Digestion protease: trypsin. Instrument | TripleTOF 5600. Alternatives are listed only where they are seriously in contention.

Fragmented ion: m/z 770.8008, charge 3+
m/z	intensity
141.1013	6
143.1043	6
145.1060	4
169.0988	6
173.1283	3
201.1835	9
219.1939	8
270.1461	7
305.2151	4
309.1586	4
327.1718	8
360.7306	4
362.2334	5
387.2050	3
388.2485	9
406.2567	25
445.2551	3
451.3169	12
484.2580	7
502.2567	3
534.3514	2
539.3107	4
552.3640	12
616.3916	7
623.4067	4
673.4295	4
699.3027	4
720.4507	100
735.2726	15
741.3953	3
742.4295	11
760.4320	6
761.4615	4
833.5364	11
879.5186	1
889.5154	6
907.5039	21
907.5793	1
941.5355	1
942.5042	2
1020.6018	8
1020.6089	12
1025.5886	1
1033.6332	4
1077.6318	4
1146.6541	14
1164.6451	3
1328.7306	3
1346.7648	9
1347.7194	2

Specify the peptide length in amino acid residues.
It contains 17 residues.

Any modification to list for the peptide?
Affirmative: an iTRAQ 8-plex tag on the N-terminus and an iTRAQ 8-plex tag on K17.

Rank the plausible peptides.
  (+304.21)-TPIGSFLGSLSLLPATK(+304.21) (99%)

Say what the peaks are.
  270.15 PAT internal
  360.73 y4++
  406.26 b1+
  451.32 y1+
  534.35 y2-H2O+
  552.36 y2+
  616.39 b3+
  623.41 y3+
  673.43 b4+
  720.45 y4+
  742.43 b5-H2O+
  833.54 y5+
  879.52 a6+
  889.52 b6-H2O+
  907.50 b6+
  1020.60 b7+
  1077.63 b8+
  1146.65 b9-H2O+
  1164.65 b9+
  1346.76 b11-H2O+